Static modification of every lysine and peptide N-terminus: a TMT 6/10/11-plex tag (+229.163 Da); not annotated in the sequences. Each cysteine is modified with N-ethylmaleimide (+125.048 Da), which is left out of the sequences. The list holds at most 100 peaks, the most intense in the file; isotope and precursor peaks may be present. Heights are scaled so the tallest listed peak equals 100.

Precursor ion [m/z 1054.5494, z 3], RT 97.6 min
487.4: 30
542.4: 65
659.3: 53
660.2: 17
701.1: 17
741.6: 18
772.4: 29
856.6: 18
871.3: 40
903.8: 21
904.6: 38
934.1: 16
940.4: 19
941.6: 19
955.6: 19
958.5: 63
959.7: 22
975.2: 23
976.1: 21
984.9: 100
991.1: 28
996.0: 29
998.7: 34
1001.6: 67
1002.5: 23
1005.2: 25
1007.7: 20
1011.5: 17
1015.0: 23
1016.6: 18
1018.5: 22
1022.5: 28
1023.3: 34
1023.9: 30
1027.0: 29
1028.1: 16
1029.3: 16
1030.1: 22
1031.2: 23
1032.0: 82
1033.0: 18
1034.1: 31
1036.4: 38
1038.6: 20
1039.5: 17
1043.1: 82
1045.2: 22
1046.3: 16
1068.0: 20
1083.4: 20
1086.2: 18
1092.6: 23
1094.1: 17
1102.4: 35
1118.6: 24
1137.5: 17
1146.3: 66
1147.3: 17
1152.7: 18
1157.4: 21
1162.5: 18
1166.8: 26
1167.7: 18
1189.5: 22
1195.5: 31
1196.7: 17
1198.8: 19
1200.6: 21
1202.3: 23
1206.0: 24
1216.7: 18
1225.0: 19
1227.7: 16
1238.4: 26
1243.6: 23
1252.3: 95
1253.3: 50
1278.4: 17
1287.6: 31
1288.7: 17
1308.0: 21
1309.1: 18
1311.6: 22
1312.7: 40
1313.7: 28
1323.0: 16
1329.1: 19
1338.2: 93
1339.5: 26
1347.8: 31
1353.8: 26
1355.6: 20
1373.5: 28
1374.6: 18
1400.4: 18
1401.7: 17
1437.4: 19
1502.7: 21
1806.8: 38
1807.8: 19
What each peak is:
| m/z | ion |
|---|---|
| 487.4 | b3 |
| 542.4 | y7++ |
| 659.3 | b5 |
| 660.2 | b5 isotope |
| 741.6 | y11++ |
| 772.4 | b6 |
| 871.3 | b7 |
| 940.4 | b8-H2O |
| 958.5 | b8 |
| 959.7 | b8 isotope |
| 1018.5 | y15++ |
| 1031.2 | b18-H2O++ |
| 1102.4 | y17++ |
| 1146.3 | y18++ |
| 1157.4 | b20++ |
| 1195.5 | y19++ |
| 1227.7 | b11 |
| 1252.3 | y20++ |
| 1311.6 | y9 |
| 1338.2 | y22++ |
| 1355.6 | b12 |
| 1400.4 | b22++ |
| 1806.8 | y13 |
| 1807.8 | y13 isotope |
Peptide candidates:
1) AADGDLVSPATQPCAVLDSFKETSR - very high
Mods: only the fixed ones; Molecular formula: C131[13C]8H223N33[15N]2O46S; Precursor mass error: +4.7 ppm; Share of listed intensity explained: 31%; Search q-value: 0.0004; From protein: Gamma-taxilin (Txlng, Q8BHN1); Taxon: Mus musculus; Measured neutral mass: 3160.626 Da; Stretches of unproven order: A1-D3, G4-D5, P9-A10, P13-C14, A15-V16, L17-D18, S19-F20, K21-E22, T23-R25

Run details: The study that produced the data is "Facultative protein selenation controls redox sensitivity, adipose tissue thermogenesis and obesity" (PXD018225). Taxon: Mus musculus. Digestion of the proteins employed trypsin. Run on LTQ Orbitrap Velos, fragmented with CID. Expect fragment mass errors of up to 0.5 m/z.